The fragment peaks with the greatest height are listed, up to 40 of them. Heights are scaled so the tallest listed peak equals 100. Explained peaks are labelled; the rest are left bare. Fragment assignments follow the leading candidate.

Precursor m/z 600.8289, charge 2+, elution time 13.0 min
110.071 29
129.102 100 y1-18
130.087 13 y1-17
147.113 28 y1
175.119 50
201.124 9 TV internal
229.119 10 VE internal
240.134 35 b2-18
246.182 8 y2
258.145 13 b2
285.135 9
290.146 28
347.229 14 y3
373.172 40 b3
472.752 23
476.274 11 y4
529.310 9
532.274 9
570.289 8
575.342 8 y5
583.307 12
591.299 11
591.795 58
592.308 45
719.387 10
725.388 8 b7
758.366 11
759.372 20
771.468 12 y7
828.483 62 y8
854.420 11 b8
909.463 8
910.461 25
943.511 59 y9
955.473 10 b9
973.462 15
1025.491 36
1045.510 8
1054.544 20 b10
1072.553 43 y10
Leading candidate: KEN[Deamidated]GPVVETVK
Match confidence: 99%
Calculated mass: 1199.6398 Da; Precursor error: +2.9 ppm; Intensity explained: 55%; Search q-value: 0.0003; Protein match: Polyribonucleotide nucleotidyltransferase 1, mitochondrial (Pnpt1, Q8K1R3); Taxon: Mus musculus; Order not fixed by the main ion series: P5-V6

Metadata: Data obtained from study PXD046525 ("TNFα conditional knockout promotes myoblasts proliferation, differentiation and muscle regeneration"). Biological source: Mus musculus. Sample details: material: primary myoblasts; genotype: floxed control (Tnf flox); time: 2 days differentiation; extract: nuclear protein fraction. Protein digestion was performed with trypsin. MS2 spectra: HCD, acquired on Orbitrap Exploris 480.